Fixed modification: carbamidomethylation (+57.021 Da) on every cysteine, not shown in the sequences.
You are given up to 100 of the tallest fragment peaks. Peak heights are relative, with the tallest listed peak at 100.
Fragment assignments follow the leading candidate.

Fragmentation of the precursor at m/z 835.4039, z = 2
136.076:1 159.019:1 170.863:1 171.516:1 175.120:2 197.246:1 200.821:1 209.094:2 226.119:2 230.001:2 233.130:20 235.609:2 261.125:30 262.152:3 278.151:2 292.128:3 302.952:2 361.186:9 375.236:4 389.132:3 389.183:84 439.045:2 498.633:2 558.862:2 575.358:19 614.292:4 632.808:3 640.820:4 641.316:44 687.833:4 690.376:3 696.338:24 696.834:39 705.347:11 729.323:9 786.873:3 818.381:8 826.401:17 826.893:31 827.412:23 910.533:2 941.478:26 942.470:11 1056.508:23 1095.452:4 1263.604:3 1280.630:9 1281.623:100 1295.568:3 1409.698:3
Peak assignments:
mz,ion
175.120,y1
262.152,y2
375.236,y3
575.358,y5
690.376,y6
941.478,y8
1056.508,y9
1281.623,y11
641.316,y11 2+
705.347,y12 2+
786.873,y13 2+
261.125,b2
389.183,b3
614.292,b5
729.323,b6
1095.452,b9
1295.568,b11
1263.604,y11-H2O
632.808,y11-NH3 2+
696.338,y12-H2O 2+
696.834,y12-NH3 2+
233.130,a2
361.186,a3
826.401,parent-H2O 2+
826.893,parent-NH3 2+
226.119,int QP
292.128,int YQ
136.076,Imm-Y
Leading candidate: PYQPQN(+0.98)NHDSLLSR
How sure: 0.98
Close rivals: none
Modified residues: deamidation on N6; Matched intensity: 85%; Bond coverage: 10 of 13

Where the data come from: The sample under study is from Homo sapiens. The fragments were produced by HCD.